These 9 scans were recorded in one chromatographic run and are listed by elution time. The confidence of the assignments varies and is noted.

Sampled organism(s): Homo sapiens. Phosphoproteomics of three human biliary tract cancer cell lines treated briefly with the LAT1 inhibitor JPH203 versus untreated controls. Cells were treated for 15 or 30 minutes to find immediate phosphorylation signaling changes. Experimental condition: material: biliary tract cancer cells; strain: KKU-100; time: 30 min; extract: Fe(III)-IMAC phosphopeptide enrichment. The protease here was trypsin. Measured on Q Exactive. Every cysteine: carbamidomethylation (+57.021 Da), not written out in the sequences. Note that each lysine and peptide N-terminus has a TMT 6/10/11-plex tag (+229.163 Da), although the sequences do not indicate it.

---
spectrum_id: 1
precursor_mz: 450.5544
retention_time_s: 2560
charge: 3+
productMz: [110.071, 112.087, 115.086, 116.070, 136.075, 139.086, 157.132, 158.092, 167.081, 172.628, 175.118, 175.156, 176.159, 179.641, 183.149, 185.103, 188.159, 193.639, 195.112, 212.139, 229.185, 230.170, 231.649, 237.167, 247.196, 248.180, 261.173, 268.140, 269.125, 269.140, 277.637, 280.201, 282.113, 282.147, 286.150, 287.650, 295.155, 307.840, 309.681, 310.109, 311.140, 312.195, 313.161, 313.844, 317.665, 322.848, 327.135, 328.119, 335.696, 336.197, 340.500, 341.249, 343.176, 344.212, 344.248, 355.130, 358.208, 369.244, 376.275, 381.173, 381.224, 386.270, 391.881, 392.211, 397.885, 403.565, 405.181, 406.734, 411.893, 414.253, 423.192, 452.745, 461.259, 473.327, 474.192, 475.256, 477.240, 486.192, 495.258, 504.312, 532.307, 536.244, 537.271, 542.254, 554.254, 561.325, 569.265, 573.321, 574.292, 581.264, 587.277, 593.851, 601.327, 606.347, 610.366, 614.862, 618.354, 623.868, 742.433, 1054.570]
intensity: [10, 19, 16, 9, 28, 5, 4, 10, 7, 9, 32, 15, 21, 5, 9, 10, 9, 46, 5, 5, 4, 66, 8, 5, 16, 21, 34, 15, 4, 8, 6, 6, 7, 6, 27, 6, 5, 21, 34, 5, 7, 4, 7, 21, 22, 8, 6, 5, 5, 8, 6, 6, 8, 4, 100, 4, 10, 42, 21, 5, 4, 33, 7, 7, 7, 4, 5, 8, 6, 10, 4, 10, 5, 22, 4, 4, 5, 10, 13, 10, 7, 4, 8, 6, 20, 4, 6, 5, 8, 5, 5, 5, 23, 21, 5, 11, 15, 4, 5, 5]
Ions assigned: none
Peptide call: none found

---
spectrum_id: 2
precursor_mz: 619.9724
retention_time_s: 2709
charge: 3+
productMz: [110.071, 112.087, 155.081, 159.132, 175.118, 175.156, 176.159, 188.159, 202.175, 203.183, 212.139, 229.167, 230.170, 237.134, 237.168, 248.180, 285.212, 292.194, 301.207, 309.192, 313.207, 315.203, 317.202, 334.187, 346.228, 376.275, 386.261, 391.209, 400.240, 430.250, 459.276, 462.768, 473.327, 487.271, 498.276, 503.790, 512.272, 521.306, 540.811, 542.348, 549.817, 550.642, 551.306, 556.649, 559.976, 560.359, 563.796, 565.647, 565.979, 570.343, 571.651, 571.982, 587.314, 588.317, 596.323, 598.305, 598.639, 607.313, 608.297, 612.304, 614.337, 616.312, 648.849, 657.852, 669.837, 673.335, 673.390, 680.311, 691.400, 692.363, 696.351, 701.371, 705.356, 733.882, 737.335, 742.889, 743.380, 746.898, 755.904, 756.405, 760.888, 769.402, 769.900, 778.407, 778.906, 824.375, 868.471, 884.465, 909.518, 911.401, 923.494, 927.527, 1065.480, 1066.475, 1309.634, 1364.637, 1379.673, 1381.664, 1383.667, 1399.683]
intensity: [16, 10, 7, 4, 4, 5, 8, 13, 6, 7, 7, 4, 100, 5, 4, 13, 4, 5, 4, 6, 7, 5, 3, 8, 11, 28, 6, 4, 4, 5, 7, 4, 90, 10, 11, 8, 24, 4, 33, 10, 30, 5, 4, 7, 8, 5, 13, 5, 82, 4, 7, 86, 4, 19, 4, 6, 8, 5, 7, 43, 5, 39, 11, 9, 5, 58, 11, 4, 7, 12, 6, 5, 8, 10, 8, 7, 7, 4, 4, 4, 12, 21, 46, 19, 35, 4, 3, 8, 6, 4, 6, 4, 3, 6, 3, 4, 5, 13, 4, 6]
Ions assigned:
ion	m/z
y1 +K	376.275
y2 +P	473.327
y2(2+)	237.168
y3 +S	560.359
y4 +M	691.400
y7(2+) +PPR	521.306
y8(2+) +G	549.817
y9(2+) +E	614.337
y10(2+) +S	657.852
y3-H2O	542.348
y4-H2O	673.390
y6-NH3	927.527
y8-H2O(2+)	540.811
y10-H2O(2+)	648.849
y11-H3PO4(2+)	692.363
precursor-H3PO4(3+)	587.314
precursor-CH4SO(3+)	598.639
immonium R-NH3	112.087
cleaved tag	230.170
Peptide call: M[+15.9949]S[+79.9663]SEGPPRMSPK
Posterior probability: 50%
Alternative assignments: M[+15.9949]SS[+79.9663]EGPPRMSPK (45%)
Species: Homo sapiens

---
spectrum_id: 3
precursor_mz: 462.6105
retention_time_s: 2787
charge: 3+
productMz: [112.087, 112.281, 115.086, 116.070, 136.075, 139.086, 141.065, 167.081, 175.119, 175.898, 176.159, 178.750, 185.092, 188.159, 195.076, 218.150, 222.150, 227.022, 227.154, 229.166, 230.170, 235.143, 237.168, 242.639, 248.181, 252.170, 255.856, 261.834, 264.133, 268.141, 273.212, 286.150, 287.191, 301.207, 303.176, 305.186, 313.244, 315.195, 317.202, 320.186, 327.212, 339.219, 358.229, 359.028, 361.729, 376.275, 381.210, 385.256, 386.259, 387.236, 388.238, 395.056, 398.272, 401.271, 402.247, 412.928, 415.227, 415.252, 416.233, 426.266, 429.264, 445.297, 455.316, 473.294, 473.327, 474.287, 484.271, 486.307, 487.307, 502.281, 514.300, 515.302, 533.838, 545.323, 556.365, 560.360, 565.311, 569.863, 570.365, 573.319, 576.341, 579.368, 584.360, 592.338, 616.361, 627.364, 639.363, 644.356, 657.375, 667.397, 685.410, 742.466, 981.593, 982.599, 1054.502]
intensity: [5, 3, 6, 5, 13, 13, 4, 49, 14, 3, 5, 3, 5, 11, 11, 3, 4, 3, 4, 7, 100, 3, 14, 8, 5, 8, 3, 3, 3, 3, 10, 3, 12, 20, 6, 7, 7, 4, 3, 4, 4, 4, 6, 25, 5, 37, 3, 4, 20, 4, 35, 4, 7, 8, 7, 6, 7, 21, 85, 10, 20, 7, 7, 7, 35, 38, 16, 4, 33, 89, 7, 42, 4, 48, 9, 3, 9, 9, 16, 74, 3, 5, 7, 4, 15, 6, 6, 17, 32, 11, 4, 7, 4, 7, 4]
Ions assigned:
ion	m/z
y1 +K	376.275
y3 +GH	570.365
y6(2+) +STV	429.264
b1 +A	301.207
b2 +D	416.233
b4 +LS	616.361
a1	273.212
a2	388.238
cleaved tag	230.170
Peptide call: ADLSTVGHK
Posterior probability: 35%
Alternative assignments: something else (65%)

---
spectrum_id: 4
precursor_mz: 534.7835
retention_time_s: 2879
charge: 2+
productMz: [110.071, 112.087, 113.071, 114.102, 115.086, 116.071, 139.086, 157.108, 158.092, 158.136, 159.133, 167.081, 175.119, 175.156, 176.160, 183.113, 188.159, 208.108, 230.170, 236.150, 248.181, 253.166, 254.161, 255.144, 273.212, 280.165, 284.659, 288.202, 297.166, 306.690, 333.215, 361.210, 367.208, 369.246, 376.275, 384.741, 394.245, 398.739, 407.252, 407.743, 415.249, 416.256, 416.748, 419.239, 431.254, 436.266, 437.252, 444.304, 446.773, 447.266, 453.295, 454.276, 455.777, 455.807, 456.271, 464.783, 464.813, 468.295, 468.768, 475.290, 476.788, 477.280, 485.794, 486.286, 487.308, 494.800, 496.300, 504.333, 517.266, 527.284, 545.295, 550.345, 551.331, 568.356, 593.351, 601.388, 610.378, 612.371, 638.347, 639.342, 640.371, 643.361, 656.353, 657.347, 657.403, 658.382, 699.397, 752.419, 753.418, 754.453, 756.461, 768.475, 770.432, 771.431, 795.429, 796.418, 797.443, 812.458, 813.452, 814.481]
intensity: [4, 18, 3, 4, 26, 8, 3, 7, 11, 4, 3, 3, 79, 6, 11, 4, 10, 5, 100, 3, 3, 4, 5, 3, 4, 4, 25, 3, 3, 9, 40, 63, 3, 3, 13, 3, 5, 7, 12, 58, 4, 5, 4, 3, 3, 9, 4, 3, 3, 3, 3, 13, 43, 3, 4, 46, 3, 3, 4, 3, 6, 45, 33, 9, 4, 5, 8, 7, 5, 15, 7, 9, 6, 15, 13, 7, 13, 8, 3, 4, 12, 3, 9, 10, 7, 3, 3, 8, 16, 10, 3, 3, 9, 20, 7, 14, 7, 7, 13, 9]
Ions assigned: none
Peptide call: unassigned

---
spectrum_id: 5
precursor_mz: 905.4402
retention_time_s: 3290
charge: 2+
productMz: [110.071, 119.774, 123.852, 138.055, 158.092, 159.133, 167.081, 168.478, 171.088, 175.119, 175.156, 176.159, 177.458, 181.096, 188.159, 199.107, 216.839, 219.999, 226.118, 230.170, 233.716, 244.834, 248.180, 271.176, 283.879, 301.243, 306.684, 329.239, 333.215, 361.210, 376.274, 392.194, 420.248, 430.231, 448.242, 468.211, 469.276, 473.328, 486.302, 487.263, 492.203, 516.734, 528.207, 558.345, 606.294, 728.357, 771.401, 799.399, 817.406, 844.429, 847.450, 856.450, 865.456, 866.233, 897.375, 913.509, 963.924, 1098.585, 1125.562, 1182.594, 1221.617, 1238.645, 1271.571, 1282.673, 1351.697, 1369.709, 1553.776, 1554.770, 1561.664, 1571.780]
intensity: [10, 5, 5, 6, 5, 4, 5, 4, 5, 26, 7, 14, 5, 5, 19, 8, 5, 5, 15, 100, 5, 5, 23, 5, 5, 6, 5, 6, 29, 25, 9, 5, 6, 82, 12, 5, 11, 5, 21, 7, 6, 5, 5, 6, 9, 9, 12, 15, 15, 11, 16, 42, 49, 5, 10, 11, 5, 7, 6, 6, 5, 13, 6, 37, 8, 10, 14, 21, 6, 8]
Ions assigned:
ion	m/z
y1 +R	175.119
y4 +PTL	486.302
y8	913.509
y11 +GGA	1098.585
y13 +PS	1282.673
b1 +M	361.210
b2 +S[+79.9663]	528.207
b7	897.375
y1-NH3	158.092
y2-NH3	271.176
y4-NH3	469.276
y14-H3PO4	1351.697
b2-H3PO4	430.231
b6-H3PO4	728.357
b7-H3PO4	799.399
b10-H3PO4	1125.562
a1	333.215
precursor-H3PO4(2+)	856.450
int. GAP	226.118
cleaved tag	230.170
Peptide call: MS[+79.9663]PSGGAPQTTPTLR
Posterior probability: 99%
Theoretical neutral mass: 1808.8695 Da
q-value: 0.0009
Species: Homo sapiens

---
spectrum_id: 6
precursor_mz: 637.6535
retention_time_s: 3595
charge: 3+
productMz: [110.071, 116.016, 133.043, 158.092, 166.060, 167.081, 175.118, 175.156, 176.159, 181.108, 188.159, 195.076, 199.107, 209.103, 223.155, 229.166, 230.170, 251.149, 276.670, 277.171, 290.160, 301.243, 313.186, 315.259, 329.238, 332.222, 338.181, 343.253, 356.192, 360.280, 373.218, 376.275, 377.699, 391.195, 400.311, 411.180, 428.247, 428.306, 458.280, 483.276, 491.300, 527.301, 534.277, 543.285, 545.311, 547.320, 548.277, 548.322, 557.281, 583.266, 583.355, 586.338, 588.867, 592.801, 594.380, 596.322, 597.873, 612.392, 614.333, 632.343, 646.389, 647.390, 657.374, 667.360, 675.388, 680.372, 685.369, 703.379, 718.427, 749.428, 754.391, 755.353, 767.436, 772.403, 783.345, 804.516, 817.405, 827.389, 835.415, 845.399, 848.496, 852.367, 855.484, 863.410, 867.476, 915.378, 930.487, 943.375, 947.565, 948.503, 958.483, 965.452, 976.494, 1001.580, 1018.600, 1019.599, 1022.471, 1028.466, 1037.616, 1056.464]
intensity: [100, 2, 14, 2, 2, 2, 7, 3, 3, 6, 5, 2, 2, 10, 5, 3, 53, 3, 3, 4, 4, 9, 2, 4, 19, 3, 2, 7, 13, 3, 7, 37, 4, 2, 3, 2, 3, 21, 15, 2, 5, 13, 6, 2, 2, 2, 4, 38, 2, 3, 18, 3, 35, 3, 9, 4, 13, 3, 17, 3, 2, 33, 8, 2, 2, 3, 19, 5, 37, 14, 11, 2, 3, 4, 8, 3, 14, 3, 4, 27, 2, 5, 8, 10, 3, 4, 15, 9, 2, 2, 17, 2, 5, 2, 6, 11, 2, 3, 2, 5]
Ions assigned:
ion	m/z
y1 +K	376.275
y2 +D	491.300
y3 +G	548.322
y4 +V	647.390
y5 +A	718.427
y6 +H	855.484
y6(2+)	428.247
b1 +L	343.253
b2 +D	458.280
b3 +S	545.311
b5 +S[+79.9663]A	783.345
b6 +C	943.375
b7 +L	1056.464
b3-H2O	527.301
b4-H3PO4	614.333
b5-H3PO4	685.369
b6-H3PO4	845.399
b7-H3PO4	958.483
b8-H3PO4(2+)	548.277
a1	315.259
a5	755.353
a6	915.378
a7	1028.466
int. HA-CO	181.108
int. HA	209.103
int. LH-CO	223.155
int. LH	251.149
int. CLH	411.180
immonium H	110.071
immonium C(cam)	133.043
cleaved tag	230.170
Peptide call: LDSS[+79.9663]ACLHAVGDK
Posterior probability: 75%
Alternative assignments: LDS[+79.9663]SACLHAVGDK (20%)
Species: Homo sapiens

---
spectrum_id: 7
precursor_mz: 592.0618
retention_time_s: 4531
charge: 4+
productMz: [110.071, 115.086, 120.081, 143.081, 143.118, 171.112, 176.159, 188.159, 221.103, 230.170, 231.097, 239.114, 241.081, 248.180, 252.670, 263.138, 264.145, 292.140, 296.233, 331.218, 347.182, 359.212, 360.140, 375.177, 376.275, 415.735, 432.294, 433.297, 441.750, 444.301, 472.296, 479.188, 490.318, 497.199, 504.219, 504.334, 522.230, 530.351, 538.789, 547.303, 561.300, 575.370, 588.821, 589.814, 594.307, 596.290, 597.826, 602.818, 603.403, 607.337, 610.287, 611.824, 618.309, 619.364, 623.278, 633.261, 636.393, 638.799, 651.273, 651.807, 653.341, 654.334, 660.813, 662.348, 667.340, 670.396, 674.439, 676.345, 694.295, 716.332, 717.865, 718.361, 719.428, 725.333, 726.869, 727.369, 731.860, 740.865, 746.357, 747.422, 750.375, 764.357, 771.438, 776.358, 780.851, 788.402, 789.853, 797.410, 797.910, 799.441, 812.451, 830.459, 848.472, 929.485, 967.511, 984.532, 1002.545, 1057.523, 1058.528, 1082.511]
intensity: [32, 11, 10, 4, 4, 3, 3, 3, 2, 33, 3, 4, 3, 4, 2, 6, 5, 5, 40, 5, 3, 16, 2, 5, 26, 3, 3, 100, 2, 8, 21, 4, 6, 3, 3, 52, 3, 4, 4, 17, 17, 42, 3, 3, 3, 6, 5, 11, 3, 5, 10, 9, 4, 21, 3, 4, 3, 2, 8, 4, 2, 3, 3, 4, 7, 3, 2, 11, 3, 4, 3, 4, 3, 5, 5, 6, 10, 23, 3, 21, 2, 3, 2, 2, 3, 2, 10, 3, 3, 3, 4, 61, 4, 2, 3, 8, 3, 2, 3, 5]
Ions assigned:
ion	m/z
y1 +K	376.275
y2 +G	433.297
y3 +A	504.334
y3(2+)	252.670
y4 +A	575.370
y5 +V	674.439
b1 +E	359.212
b2 +L	472.296
b3 +F	619.364
b4 +Q	747.422
b7 +T[+79.9663]PG	1082.511
b8(2+) +H	610.287
b9(2+) +T	660.813
b10(2+) +E	725.333
b11(2+) +E	789.853
b5-H3PO4	830.459
b7-H3PO4	984.532
b8-H3PO4(2+)	561.300
b9-H3PO4(2+)	611.824
b9-H2O(2+)	651.807
b10-H3PO4(2+)	676.345
b10-H2O(2+)	716.332
b11-H3PO4(2+)	740.865
b11-H2O(2+)	780.851
b12-H3PO4(2+)	797.410
a1	331.218
a2	444.301
a4	719.428
int. AA-CO	115.086
int. AA	143.081
int. VA-CO	143.118
int. VA	171.112
int. HT-H2O	221.103
int. TE	231.097
int. HT	239.114
int. PGH	292.140
int. TEE	360.140
int. HTEE	497.199
int. PGHTE	522.230
int. PGHTEE	651.273
immonium H	110.071
immonium F	120.081
cleaved tag	230.170
b12-H3PO4(2+) M+1	797.910
Peptide call: ELFQT[+79.9663]PGHTEELVAAGK
Posterior probability: 98%
Theoretical neutral mass: 2364.2132 Da
Species: Homo sapiens
Probable second peptide in the scan: LTPEEEEILNK (3+), giving y2 490.318, y3 603.403, b4 670.396, b5 799.441, b7 1057.523

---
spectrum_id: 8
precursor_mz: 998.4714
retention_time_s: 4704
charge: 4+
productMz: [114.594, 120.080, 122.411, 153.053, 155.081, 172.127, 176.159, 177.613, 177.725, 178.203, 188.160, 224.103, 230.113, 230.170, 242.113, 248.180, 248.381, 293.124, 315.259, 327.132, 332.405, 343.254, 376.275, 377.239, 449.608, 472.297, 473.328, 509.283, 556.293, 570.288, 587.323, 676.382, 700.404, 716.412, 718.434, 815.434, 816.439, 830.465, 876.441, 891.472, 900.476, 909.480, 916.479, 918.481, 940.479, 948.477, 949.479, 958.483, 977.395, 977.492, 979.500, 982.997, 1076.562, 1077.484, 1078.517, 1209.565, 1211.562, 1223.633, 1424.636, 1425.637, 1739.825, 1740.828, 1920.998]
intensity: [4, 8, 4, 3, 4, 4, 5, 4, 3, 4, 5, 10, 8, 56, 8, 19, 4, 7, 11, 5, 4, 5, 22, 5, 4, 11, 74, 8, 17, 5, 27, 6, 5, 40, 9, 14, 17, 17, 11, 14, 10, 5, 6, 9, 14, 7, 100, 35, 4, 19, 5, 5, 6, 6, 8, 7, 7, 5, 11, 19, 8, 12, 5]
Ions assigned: none
Peptide call: not identified

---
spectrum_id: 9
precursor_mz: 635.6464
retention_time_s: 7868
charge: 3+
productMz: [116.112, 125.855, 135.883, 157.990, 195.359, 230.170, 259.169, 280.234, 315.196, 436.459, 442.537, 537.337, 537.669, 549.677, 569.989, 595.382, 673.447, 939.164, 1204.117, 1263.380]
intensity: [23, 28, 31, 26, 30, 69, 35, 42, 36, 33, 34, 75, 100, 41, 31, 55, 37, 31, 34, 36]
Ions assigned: none
Peptide call: none found